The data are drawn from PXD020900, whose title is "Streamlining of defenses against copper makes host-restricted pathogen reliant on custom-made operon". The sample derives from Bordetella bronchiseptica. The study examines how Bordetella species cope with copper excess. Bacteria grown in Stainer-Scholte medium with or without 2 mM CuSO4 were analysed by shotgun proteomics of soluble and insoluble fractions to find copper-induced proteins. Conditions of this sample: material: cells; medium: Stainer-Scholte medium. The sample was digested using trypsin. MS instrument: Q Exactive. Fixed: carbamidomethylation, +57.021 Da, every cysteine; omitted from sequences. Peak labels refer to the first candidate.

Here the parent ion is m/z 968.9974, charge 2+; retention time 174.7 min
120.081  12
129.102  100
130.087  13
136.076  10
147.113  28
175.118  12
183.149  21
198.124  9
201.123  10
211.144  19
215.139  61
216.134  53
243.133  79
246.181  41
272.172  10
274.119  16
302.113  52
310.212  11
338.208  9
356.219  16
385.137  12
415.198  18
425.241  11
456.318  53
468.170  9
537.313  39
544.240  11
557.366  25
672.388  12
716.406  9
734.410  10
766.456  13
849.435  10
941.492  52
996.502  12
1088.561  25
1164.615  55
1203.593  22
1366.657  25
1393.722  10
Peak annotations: 147.11 -> y1 +K | 246.18 -> y2 +V | 456.32 -> y4 +PI | 557.37 -> y5 +T | 672.39 -> y6 +D | 941.49 -> y9 +PGD | 1088.56 -> y10 +F | 1203.59 -> y11 +D | 1366.66 -> y12 +Y | 243.13 -> b2 +EL | 356.22 -> b3 +L | 734.41 -> b6 +SKY | 849.44 -> b7 +D | 996.50 -> b8 +F | 129.10 -> y1-H2O | 130.09 -> y1-NH3 | 338.21 -> b3-H2O | 425.24 -> b4-H2O | 215.14 -> a2 | 183.15 -> internal PI-CO | 198.12 -> internal SK-H2O | 201.12 -> internal LS | 211.14 -> internal PI | 216.13 -> internal SK | 310.21 -> internal PIV | 385.14 -> internal PGDD | 120.08 -> F immonium | 136.08 -> Y immonium
Interpretation: ELLSKYDFPGDDTPIVK
Est. probability: 99%
Precursor error: -1.4 ppm; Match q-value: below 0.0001; Source protein: Elongation factor Tu (tuf1, Q79G84); Species: Bordetella bronchiseptica; Precursor neutral mass: 1935.980 Da; Order not shown by the fragments: E1-L2, S4-K5, P9-D11, P14-I15